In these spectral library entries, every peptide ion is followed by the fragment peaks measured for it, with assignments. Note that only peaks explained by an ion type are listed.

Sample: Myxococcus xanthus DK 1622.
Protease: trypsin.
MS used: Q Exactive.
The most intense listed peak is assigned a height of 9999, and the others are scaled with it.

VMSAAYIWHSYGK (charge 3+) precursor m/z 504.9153
110.072	2802 [imm H]
129.102	4527 [y1-H2O]
130.087	1091 [y1-NH3]
136.076	5760 [imm Y]
147.113	1238 [y1]
159.091	1411 [imm W]
186.124	664 [y2-H2O]
203.121	9999 [a2]
204.136	1478 [y2]
212.102	780 [SAA-H2O internal]
230.114	7300 [SAA internal]
272.107	1056 [MSA-H2O internal]
290.117	727 [MSA internal]
367.197	1014 [y3]
393.176	1357 [SAAY internal]
437.233	735 [IWH internal]
445.731	725 [y7 2+]
454.230	2710 [y4]
527.264	745 [y8 2+]
562.778	732 [y9 2+]
591.288	3040 [y5]
777.368	4178 [y6]
890.452	2772 [y7]
1053.515	1841 [y8]
1124.552	908 [y9]
Match probability: 99%